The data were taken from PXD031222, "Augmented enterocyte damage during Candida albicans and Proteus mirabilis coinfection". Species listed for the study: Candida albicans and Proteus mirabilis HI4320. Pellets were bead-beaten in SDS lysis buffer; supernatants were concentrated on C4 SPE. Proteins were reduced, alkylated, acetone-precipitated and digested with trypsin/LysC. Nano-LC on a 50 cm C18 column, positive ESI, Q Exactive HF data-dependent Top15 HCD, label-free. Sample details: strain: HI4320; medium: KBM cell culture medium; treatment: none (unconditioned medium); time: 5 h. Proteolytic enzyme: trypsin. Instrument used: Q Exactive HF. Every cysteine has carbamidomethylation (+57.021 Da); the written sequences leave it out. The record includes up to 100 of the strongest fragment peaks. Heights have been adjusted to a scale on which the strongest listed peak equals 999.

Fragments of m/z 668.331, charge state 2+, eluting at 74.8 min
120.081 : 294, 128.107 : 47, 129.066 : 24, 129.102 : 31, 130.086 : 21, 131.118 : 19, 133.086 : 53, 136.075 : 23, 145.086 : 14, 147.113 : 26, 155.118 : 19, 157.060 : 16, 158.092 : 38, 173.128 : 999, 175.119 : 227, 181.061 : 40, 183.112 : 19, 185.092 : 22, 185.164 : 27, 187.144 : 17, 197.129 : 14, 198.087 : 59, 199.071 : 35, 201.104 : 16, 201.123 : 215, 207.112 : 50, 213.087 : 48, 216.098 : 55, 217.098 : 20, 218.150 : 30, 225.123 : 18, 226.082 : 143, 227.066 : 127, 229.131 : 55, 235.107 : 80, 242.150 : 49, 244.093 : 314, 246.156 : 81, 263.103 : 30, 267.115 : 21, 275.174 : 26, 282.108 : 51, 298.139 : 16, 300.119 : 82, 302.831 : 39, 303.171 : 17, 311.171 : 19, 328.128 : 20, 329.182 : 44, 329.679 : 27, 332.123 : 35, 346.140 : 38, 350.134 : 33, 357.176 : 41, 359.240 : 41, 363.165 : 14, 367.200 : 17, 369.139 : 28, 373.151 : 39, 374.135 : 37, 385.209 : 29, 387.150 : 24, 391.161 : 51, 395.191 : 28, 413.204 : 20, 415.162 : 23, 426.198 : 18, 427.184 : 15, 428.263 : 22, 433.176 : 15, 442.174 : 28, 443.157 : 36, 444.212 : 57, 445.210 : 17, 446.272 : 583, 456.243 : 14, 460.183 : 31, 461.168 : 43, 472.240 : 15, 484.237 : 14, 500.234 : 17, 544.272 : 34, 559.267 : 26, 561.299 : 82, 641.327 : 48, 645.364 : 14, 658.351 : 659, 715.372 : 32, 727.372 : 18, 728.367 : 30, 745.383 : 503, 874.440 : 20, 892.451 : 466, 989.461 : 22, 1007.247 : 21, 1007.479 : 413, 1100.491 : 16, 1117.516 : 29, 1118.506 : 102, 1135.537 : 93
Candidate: SLQDFSPDSIAR
P(correct): 0.99
Runners-up: none close
Formula: C57H90N16O21
Matched intensity: 80%
Cleavages seen: 10 of 11
Taxon: Proteus mirabilis
Precursor neutral mass: 1334.647 Da
Order not fixed by the main ion series: S1-L2
Fragment matches:
mz,ion
120.08,immonium F
158.09,y1-NH3
173.13,a2
175.12,y1
183.11,b2-H2O
185.09,SP internal
201.12,b2
207.11,FS-CO internal
213.09,PD internal
216.10,QD-CO internal
217.10,FS-H2O internal
229.13,y2-NH3
235.11,FS internal
242.15,LQ internal
244.09,QD internal
246.16,y2
263.10,DF internal
282.11,SPD-H2O internal
300.12,SPD internal
311.17,b3-H2O
329.18,b3
329.68,y6++
332.12,DFS-H2O internal
350.13,DFS internal
357.18,LQD internal
359.24,y3
387.15,SPDS internal
391.16,QDF internal
413.20,PDSI internal
426.20,b4-H2O
427.18,b4-NH3
428.26,y4-H2O
444.21,b4
446.27,y4
484.24,PDSIA internal
544.27,y5-NH3
559.27,y10-H2O++
561.30,y5
641.33,y6-NH3
658.35,y6
727.37,y7-H2O
745.38,y7
874.44,y8-H2O
892.45,y8
989.46,y9-H2O
1007.48,y9
1117.52,y10-H2O
1118.51,y10-NH3
1135.54,y10